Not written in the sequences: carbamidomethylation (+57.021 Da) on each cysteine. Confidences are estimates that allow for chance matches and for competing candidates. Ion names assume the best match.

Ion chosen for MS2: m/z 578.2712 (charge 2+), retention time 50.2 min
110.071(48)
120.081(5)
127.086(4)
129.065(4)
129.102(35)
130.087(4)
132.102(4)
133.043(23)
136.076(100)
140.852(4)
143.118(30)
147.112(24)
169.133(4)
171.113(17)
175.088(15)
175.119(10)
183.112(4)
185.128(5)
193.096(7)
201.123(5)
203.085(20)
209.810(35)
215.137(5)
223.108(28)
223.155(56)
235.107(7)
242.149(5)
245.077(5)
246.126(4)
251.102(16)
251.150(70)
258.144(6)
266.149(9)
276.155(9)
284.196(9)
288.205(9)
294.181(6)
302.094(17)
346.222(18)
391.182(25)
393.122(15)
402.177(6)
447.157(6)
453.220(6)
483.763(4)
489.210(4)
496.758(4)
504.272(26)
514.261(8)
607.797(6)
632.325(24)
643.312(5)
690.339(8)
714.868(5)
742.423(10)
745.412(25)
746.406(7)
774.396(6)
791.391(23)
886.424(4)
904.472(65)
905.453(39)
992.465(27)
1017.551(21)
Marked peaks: y1 147.112, y2 276.155, y3 391.182, y4 504.272, y5 632.325, y6 745.412, y7 905.453, y7^2 453.220, y8 992.465, b2 251.102, y1-H2O 129.102, y1-NH3 130.087, y2-H2O 258.144, b3-H2O 393.122, a2 223.108, internal SCLQ 489.210, immonium C(cam) 133.043, immonium Y 136.076
What it could be:
- YSCLQIDEK (secure)
PTMs: only the fixed ones | Theoretical neutral mass: 1154.5278 Da | Error: +0.1 ppm | Intensity explained: 41% | Cleavages seen: 8 of 8 | Protein's organism: Liquorilactobacillus hordei | Measured neutral mass: 1154.528 Da | Order not fixed by the main ion series: none

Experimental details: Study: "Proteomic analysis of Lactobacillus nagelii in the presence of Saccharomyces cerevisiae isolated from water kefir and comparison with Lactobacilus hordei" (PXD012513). Sample conditions: organism: Liquorilactobacillus hordei; strain: TMW 1.1822; material: whole culture cells; treatment: none (single culture); time: 10 hour; medium: water kefir medium. Enzymatic digestion was performed using trypsin. Instrument: Q Exactive HF; fragmentation: HCD.